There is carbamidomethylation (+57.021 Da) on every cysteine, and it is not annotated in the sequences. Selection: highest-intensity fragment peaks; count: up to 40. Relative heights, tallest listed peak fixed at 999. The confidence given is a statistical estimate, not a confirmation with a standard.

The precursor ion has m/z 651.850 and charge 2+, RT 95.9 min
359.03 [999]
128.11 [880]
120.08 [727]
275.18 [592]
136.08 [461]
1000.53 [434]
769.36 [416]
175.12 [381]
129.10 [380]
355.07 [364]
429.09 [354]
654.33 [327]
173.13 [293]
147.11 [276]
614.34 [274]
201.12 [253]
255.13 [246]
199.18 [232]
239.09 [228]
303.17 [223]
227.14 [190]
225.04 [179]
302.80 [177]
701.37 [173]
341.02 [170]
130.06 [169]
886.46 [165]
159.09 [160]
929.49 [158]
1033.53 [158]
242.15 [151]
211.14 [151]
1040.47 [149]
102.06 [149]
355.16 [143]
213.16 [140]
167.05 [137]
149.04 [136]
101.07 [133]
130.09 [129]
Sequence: (+42.01)-IFADLSPQEIK - 65%
Annotation: 128.11 = a1; 120.08 = imm(F); 275.18 = a2; 1000.53 = y9; 129.10 = y1-H2O; 147.11 = y1; 614.34 = y5; 303.17 = b2; 701.37 = y6; 929.49 = y8; 102.06 = imm(E); 355.16 = int PQE; 101.07 = imm(Q); 130.09 = y1-NH3

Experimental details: The biological source of the sample is Mus musculus. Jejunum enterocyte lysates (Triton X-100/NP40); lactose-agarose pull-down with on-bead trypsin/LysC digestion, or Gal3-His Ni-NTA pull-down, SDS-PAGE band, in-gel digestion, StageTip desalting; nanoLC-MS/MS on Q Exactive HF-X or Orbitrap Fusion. The sample: strain: C57BL/6; material: jejunum enterocytes. For digestion, trypsin was used. Precursors were fragmented using HCD.